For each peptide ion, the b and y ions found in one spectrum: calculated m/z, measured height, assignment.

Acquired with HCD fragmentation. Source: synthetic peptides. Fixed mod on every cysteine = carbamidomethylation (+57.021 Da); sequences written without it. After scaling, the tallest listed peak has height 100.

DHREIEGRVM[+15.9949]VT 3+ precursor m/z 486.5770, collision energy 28
110.071	3	immonium H
120.066	59	y1
205.101	2	b3(2+)
219.134	10	y2
253.093	11	b2
269.622	13	b4(2+)
326.164	21	b5(2+)
366.169	1	y3
390.685	23	b6(2+)
404.205	1	y7(2+)
409.194	1	b3
419.196	1	b7(2+)
460.747	1	y8(2+)
465.238	100	y4
497.247	5	b8(2+)
538.237	9	b4
546.781	6	b9(2+)
603.319	23	y10(2+)
620.299	71	b10(2+)
651.321	2	b5
669.833	47	b11(2+)
671.848	2	y11(2+)
678.360	14	y6
780.363	1	b6
807.403	11	y7
920.487	1	y8

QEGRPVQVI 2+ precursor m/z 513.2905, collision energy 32
132.102	58	y1
231.170	46	y2
258.108	10	b2
334.180	9	b6(2+)
359.229	4	y3
398.209	32	b7(2+)
447.743	23	b8(2+)
471.231	8	b4
555.350	3	y5
667.352	46	b6
711.451	3	y6
768.473	65	y7
795.411	100	b7
894.479	22	b8
897.515	22	y8

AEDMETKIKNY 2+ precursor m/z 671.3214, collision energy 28
182.081	14	y1
201.087	66	b2
296.124	42	y2
316.114	100	b3
383.727	1	y6(2+)
424.219	42	y3
447.154	11	b4
448.248	3	y7(2+)
513.768	17	y8(2+)
523.763	5	b9(2+)
537.303	18	y4
571.282	52	y9(2+)
576.197	14	b5
580.784	49	b10(2+)
635.803	18	y10(2+)
665.398	19	y5
677.245	12	b6
766.446	43	y6
805.340	11	b7
895.488	35	y7
918.424	38	b8
1026.529	19	y8
1046.519	17	b9
1141.556	40	y9
1270.598	1	y10

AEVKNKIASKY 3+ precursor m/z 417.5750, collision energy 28
182.081	25	y1
201.087	53	b2
291.168	9	y5(2+)
300.155	5	b3
310.176	17	y2
335.698	3	b6(2+)
392.240	19	b7(2+)
397.208	21	y3
412.237	19	y7(2+)
427.758	2	b8(2+)
428.250	4	b4
468.245	81	y4
476.285	31	y8(2+)
525.819	100	y9(2+)
535.322	12	b10(2+)
542.293	8	b5
581.329	40	y5
590.340	21	y10(2+)
670.388	26	b6
709.424	4	y6
783.472	2	b7
823.467	13	y7
854.509	2	b8
951.562	3	y8

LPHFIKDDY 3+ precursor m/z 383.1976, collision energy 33
174.605	1	b3(2+)
182.081	39	y1
211.144	1	b2
297.108	13	y2
348.203	8	b3
412.135	2	y3
469.224	100	y7(2+)
495.271	14	b4
517.751	20	y8(2+)
540.230	76	y4
653.314	26	y5
800.383	34	y6
937.441	11	y7

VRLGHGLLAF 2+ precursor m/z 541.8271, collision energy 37
166.086	15	y1
237.123	8	y2
256.177	1	b2
282.174	18	b5(2+)
310.685	100	b6(2+)
367.227	53	b7(2+)
369.261	1	b3
423.769	11	b8(2+)
426.282	2	b4
459.288	2	b9(2+)
563.341	6	b5
620.363	36	b6
733.447	28	b7
846.531	6	b8
917.568	2	b9

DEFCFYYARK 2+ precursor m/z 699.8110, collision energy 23
147.113	13	y1
245.077	39	b2
303.214	8	y2
374.251	13	y3
392.145	20	b3
504.242	27	y7(2+)
537.314	31	y4
552.176	11	b4
577.776	100	y8(2+)
642.298	41	y9(2+)
847.446	48	y6
1007.477	36	y7
1154.545	10	y8
1252.509	5	b9

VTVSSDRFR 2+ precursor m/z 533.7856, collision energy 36
175.119	48	y1
201.123	87	b2
297.161	2	y4(2+)
322.187	29	y2
340.677	8	y5(2+)
384.193	15	y6(2+)
387.224	2	b4
433.728	48	y7(2+)
478.288	44	y3
484.251	100	y8(2+)
589.283	3	b6
680.347	7	y5
745.384	18	b7
767.379	36	y6
866.448	24	y7
892.452	9	b8
967.496	10	y8

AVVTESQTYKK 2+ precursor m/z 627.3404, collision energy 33
147.113	10	y1
171.113	87	b2
270.181	16	b3
275.208	14	y2
371.229	5	b4
377.708	1	y6(2+)
438.271	14	y3
442.230	4	y7(2+)
492.753	30	y8(2+)
500.271	1	b5
539.319	16	y4
542.288	35	y9(2+)
587.304	1	b6
591.822	6	y10(2+)
667.377	7	y5
715.362	1	b7
754.409	43	y6
816.410	1	b8
883.452	44	y7
984.500	100	y8
1083.568	59	y9
1182.636	1	y10

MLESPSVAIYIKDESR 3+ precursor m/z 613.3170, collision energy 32
175.119	40	y1
245.132	56	b2
262.151	31	y2
547.796	12	y9(2+)
634.315	37	y5
640.846	13	y11(2+)
689.372	100	y12(2+)
732.888	83	y13(2+)
747.400	31	y6
797.410	76	y14(2+)
910.463	94	y7
1023.547	44	y8
1094.584	71	y9
1280.684	11	y11

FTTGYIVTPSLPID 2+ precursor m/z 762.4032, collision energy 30
134.045	5	y1
247.129	12	y2
249.123	3	b2
344.182	100	y3
457.266	7	y4
570.256	6	b5
641.350	21	y6
683.340	8	b6
742.398	15	y7
782.408	7	b7
883.456	7	b8
1067.541	5	b10
1180.625	6	b11

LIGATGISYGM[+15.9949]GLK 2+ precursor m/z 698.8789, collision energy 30
147.113	7	y1
227.175	43	b2
260.197	1	y2
284.197	43	b3
317.218	6	y3
355.234	10	b4
386.189	1	y7(2+)
442.731	1	y8(2+)
456.282	4	b5
464.254	5	y4
513.303	10	b6
521.275	19	y5
521.766	4	y10(2+)
585.795	1	y12(2+)
626.387	2	b7
642.337	5	y13(2+)
684.339	17	y6
771.371	65	y7
884.455	16	y8
941.476	52	y9
1042.524	53	y10
1113.561	10	y11
1170.582	100	y12
1283.666	3	y13

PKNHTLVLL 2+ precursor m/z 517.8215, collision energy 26
132.102	55	y1
226.155	2	b2
245.186	34	y2
340.198	1	b3
344.254	3	y3
346.198	8	b6(2+)
395.732	39	b7(2+)
452.274	100	b8(2+)
477.257	2	b4
578.305	2	b5
691.389	10	b6
790.457	41	b7
937.583	2	y8

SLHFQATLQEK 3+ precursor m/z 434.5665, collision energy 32
147.113	35	y1
201.123	15	b2
259.153	11	y4(2+)
276.155	41	y2
307.158	7	b5(2+)
309.676	3	y5(2+)
338.182	88	b3
393.201	3	b7(2+)
404.214	45	y3
485.251	30	b4
517.298	100	y4
551.288	9	y9(2+)
613.309	38	b5
618.346	69	y5
684.346	25	b6
689.383	31	y6
785.394	4	b7
817.441	4	y7
964.510	8	y8